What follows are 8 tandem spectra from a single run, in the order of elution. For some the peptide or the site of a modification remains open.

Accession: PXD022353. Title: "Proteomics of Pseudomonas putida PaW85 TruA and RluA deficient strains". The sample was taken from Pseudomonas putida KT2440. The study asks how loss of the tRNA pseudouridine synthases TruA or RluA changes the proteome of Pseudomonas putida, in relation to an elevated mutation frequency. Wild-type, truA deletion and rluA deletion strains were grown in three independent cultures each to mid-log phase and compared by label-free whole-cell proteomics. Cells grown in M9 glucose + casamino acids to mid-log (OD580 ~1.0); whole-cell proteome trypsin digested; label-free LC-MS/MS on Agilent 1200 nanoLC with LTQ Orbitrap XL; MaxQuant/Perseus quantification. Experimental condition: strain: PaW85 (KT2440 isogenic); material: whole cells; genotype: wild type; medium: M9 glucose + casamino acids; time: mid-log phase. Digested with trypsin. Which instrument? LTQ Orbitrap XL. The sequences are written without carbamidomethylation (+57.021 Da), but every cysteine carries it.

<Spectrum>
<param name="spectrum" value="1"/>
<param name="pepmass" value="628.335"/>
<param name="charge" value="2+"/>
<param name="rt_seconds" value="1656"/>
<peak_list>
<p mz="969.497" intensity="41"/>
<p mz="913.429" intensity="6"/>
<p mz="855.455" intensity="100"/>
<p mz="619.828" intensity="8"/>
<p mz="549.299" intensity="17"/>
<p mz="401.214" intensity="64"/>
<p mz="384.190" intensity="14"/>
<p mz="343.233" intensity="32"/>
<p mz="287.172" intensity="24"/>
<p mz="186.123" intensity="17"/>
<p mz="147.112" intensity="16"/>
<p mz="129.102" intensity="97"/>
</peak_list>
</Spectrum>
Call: TGKNPQTGEPVK
Certainty: 90%
PTMs: none | Theoretical neutral mass: 1254.6568 Da | Explained intensity: 98% | Protein match: DNA-binding protein HU-alpha (hupA, Q88C70) | Residues: 58-69 | Organism: Pseudomonas putida | Neutral mass: 1254.655 Da
Peak assignments:
129.102  y1-18
147.112  y1
186.123  internal-GK
287.172  b3
343.233  y3
384.190  b4-17
401.214  b4
549.299  y10^2
855.455  y8
913.429  b9
969.497  y9

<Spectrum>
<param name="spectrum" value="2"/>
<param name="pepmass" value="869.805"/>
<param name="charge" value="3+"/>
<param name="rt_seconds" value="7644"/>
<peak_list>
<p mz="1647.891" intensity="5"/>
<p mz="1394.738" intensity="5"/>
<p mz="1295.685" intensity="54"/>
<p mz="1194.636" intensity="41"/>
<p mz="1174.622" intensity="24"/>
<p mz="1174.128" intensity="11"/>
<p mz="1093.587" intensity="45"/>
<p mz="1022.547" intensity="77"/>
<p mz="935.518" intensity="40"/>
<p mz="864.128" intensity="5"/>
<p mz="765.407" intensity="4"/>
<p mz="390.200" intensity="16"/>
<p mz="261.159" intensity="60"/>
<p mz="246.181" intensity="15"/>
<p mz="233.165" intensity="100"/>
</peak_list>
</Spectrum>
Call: FLEENAKKPGVVTTASGLQYEVVK
Certainty: 90%
PTMs: none | Theoretical neutral mass: 2606.3956 Da | Explained intensity: 100% | Protein match: Peptidyl-prolyl cis-trans isomerase (fklB-II, Q88M60) | Residues: 110-133 | Organism: Pseudomonas putida | Neutral mass: 2606.393 Da
Peak assignments:
233.165  a2
246.181  y2
261.159  b2
390.200  b3
765.407  y6
864.128  precursor-17^3
935.518  y8
1022.547  y9
1093.587  y10
1174.128  y22^2
1174.622  y22^2 13C
1194.636  y11
1295.685  y12
1394.738  y13
1647.891  y16

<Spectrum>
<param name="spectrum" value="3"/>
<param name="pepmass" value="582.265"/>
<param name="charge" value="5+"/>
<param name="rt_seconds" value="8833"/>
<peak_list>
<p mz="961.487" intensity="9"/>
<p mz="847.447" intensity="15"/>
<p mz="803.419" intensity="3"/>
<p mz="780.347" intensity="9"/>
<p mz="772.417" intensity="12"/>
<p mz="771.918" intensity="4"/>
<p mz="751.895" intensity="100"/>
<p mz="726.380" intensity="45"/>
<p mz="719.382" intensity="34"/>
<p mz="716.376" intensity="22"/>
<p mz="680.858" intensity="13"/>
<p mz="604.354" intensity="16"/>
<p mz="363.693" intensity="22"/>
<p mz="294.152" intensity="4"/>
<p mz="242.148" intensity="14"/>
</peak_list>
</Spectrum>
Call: AGFVGHPMQMEHMGFGTMNGADGRPFK
Certainty: 60%
Also possible: none of these (confidence 40%)
Neutral mass: 2906.289 Da
Peak assignments:
604.354  y5
719.382  y6
772.417  y7-18
780.347  y21^3
847.447  y8
961.487  y9

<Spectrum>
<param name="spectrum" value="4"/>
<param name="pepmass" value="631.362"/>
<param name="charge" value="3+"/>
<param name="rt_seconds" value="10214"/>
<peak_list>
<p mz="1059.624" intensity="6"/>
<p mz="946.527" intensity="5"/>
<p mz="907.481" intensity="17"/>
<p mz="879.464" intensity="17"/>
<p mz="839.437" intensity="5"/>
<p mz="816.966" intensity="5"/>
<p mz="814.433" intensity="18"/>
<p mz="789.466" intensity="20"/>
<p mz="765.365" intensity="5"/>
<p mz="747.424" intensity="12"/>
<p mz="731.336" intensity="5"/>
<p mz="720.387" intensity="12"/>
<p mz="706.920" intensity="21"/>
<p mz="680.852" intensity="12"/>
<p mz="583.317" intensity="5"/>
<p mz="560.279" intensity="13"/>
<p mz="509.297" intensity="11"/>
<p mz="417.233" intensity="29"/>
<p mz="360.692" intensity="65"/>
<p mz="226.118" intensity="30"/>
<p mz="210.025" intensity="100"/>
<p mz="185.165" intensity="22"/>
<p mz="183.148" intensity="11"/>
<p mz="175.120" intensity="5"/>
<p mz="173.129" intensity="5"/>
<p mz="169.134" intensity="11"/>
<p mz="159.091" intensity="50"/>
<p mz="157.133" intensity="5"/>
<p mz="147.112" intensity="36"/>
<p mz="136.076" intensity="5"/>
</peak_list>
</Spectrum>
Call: RSPIEHLLALKDCLVK
Certainty: 90%
PTMs: only the fixed ones | Theoretical neutral mass: 1891.0713 Da | Explained intensity: 30% | Protein match: tRNA U34 carboxymethyltransferase (cmoB, Q88MX8) | Residues: 199-214 | Organism: Pseudomonas putida | Neutral mass: 1891.064 Da
Peak assignments:
147.112  y1
360.692  b6^2
417.233  b7^2
509.297  b9^2
583.317  b5
720.387  b6
946.527  y8
1059.624  y9

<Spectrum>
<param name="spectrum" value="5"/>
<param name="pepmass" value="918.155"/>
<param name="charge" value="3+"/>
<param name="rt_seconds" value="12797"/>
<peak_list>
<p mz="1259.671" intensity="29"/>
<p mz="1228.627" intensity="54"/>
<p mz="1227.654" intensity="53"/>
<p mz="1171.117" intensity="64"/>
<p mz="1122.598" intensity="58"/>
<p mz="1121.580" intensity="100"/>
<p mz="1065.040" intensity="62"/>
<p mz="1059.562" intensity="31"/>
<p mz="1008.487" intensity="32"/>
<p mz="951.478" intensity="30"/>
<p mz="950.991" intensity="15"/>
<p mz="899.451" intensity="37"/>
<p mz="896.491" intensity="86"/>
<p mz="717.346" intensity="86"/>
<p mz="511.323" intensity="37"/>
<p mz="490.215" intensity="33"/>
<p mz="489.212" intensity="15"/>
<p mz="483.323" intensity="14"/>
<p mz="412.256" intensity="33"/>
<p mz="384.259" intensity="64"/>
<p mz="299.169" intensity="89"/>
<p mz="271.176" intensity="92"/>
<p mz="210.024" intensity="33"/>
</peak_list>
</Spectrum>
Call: GAGLLVILDHGNGYLSLYGHNQSLLK
Certainty: 90%
PTMs: none | Theoretical neutral mass: 2751.4708 Da | Explained intensity: 69% | Protein match: Peptidase, M23/M37 family (PP_5057, Q88CX3) | Residues: 368-393 | Organism: Pseudomonas putida | Neutral mass: 2751.443 Da
Peak assignments:
271.176  a4
299.169  b4
384.259  a5
412.256  b5
511.323  b6
896.491  y8
950.991  y17^2
1008.487  y18^2
1059.562  y9
1065.040  y19^2
1121.580  y20^2
1171.117  y21^2
1227.654  y22^2
1259.671  y11

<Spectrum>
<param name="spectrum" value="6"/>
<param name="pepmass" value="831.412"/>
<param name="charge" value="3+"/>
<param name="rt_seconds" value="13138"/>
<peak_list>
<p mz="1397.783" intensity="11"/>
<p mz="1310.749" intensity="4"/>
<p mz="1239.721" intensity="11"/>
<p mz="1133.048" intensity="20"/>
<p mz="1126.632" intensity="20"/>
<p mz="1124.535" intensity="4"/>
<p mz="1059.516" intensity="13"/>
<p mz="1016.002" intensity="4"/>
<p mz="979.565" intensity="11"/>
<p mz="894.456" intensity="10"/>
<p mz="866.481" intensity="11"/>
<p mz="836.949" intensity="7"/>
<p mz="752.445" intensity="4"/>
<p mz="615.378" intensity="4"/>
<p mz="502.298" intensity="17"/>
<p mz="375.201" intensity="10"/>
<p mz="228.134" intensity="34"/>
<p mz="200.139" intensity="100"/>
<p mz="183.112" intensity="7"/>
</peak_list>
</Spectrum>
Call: NIFSNEDGSMSALFLNHIGGLQK
Certainty: 99%
PTMs: none | Theoretical neutral mass: 2491.2166 Da | Explained intensity: 98% | Protein match: Glutamylpolyamine synthetase (spuB, Q88CJ7) | Residues: 274-296 | Organism: Pseudomonas putida | Neutral mass: 2491.214 Da
Peak assignments:
200.139  a2
228.134  b2
375.201  b3
502.298  y5
615.378  y6
752.445  y7
836.949  y16^2
866.481  y8
894.456  y17^2
979.565  y9
1016.002  y19^2
1059.516  y20^2
1124.535  y21-17^2
1126.632  y10
1133.048  y21^2
1239.721  y11
1310.749  y12
1397.783  y13

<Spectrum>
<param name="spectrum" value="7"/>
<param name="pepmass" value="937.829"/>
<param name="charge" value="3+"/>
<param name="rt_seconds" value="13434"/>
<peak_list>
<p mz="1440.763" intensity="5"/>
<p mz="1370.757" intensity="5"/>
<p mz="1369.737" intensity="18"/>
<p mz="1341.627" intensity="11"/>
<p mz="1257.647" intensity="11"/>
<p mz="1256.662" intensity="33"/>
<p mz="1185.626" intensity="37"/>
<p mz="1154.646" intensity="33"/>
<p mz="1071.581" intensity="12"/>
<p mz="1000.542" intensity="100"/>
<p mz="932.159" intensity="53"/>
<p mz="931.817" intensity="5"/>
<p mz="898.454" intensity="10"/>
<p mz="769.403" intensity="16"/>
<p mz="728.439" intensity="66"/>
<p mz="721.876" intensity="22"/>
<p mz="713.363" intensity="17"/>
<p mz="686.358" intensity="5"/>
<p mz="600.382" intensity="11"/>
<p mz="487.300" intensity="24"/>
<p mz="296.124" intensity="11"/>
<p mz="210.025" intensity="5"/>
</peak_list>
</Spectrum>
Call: QINKFIEVFDHALANAPVSTEQALR
Certainty: 90%
PTMs: none | Theoretical neutral mass: 2810.4715 Da | Explained intensity: 63% | Protein match: SAM-dependent methyltransferase (PP_5469, A0A140FW18) | Residues: 171-195 | Organism: Pseudomonas putida | Neutral mass: 2810.465 Da
Peak assignments:
487.300  y4
686.358  b11^2
713.363  b12-17^2
721.876  b12^2
932.159  precursor-17^3
1000.542  y9
1071.581  y10
1185.626  y11
1256.662  y12
1369.737  y13

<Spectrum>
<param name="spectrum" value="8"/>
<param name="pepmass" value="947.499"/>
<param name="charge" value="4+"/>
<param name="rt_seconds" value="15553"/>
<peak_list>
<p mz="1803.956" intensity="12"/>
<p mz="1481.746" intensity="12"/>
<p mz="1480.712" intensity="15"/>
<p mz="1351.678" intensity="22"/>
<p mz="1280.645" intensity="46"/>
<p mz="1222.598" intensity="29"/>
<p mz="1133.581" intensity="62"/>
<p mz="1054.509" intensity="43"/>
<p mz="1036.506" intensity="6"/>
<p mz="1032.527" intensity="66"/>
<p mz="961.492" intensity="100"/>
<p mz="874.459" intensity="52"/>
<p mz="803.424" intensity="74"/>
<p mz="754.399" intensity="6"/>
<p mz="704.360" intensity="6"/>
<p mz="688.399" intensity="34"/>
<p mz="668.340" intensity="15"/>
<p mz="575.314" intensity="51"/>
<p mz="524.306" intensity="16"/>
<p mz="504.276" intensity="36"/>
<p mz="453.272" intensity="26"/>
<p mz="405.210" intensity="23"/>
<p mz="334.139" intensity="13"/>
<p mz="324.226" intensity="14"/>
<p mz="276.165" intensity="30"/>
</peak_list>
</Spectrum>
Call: IIYTFTDEAPALATYSLLPIIEAFTASADIAVETR
Certainty: 90%
PTMs: none | Theoretical neutral mass: 3785.9655 Da | Explained intensity: 94% | Protein match: Isocitrate dehydrogenase [NADP] (idh, Q88FS1) | Residues: 7-41 | Organism: Pseudomonas putida | Neutral mass: 3785.967 Da
Peak assignments:
276.165  y2
324.226  internal-LLP
405.210  y3
453.272  internal-PIIE
504.276  y4
524.306  internal-PIIEA
575.314  y5
688.399  y6
803.424  y7
874.459  y8
961.492  y9
1032.527  y10
1036.506  b9-18
1054.509  b9
1133.581  y11
1222.598  b11
1280.645  y12
1351.678  y13
1480.712  y14
1803.956  y17